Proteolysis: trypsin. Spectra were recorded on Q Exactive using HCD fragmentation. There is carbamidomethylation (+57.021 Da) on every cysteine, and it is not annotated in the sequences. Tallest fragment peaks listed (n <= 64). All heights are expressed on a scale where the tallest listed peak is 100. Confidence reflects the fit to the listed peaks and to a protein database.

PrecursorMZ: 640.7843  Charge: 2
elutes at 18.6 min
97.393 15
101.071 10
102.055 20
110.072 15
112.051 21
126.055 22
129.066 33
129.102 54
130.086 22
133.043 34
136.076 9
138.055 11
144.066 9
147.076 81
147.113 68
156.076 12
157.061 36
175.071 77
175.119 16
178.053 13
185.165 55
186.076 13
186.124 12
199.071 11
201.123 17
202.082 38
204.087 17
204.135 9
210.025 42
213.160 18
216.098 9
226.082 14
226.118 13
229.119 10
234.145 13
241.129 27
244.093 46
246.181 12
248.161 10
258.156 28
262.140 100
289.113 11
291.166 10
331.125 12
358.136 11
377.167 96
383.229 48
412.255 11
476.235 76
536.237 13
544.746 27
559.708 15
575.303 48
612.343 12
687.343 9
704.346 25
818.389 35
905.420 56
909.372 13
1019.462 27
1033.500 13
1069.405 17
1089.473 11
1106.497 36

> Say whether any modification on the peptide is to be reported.
No, none.

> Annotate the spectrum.
  102.055 Imm-E
  129.102 y1-H2O
  130.086 y1-NH3
  147.076 a2
  147.113 y1
  157.061 b2-H2O
  175.071 b2
  201.123 int EV-CO
  202.082 int SN
  229.119 int EV
  244.093 b3-H2O
  262.140 y2
  289.113 int SSN
  331.125 int SNE
  358.136 b4-H2O
  377.167 y3
  476.235 y4
  544.746 y10-H2O^2
  575.303 y5
  704.346 y6
  818.389 y7
  905.420 y8
  1019.462 y9
  1089.473 y10-NH3
  1106.497 y10

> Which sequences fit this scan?
SSSNSNEVVDDK
Chance of being right: 99%

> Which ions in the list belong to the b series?
b2.